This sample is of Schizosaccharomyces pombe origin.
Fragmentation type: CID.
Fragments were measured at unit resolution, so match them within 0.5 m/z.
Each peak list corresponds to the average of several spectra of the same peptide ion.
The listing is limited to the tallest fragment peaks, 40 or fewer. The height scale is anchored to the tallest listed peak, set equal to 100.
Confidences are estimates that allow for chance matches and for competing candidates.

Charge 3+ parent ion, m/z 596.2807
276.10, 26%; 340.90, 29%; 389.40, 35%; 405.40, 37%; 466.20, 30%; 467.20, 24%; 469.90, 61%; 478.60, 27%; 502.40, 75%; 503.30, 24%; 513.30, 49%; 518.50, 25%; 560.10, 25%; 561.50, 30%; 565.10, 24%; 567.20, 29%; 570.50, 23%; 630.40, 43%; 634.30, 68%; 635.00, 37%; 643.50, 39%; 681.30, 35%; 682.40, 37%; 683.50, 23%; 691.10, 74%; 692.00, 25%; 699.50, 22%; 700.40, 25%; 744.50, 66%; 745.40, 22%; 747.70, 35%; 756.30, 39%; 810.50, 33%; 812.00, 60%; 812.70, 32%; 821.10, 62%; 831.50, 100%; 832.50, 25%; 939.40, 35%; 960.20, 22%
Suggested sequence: QSMHVDEESNQILEK (prob. 0.99)
Elemental formula: C73H119N21O29S
Matched intensity: 50%
Source protein: Calnexin homolog (cal1, P36581)
Stretches of unproven order: Q1-E8
Annotated peaks:
276.10, 26% (y2); 340.90, 29% (?); 389.40, 35% (y3); 405.40, 37% (b7-H2O++); 466.20, 30% (b4-H2O); 467.20, 24% (?); 469.90, 61% (b8-H2O++); 478.60, 27% (b8++); 502.40, 75% (y4); 503.30, 24% (y4 13C); 513.30, 49% (?); 518.50, 25% (?); 560.10, 25% (?); 561.50, 30% (?); 565.10, 24% (?); 567.20, 29% (?); 570.50, 23% (b10-H2O++); 630.40, 43% (y5); 634.30, 68% (?); 635.00, 37% (?); 643.50, 39% (b11++); 681.30, 35% (b6-NH3); 682.40, 37% (?); 683.50, 23% (?); 691.10, 74% (?); 692.00, 25% (?); 699.50, 22% (?); 700.40, 25% (?); 744.50, 66% (y6); 745.40, 22% (y6 13C); 747.70, 35% (?); 756.30, 39% (b13++); 810.50, 33% (?); 812.00, 60% (?); 812.70, 32% (?); 821.10, 62% (b14++); 831.50, 100% (y7); 832.50, 25% (y7 13C); 939.40, 35% (?); 960.20, 22% (?)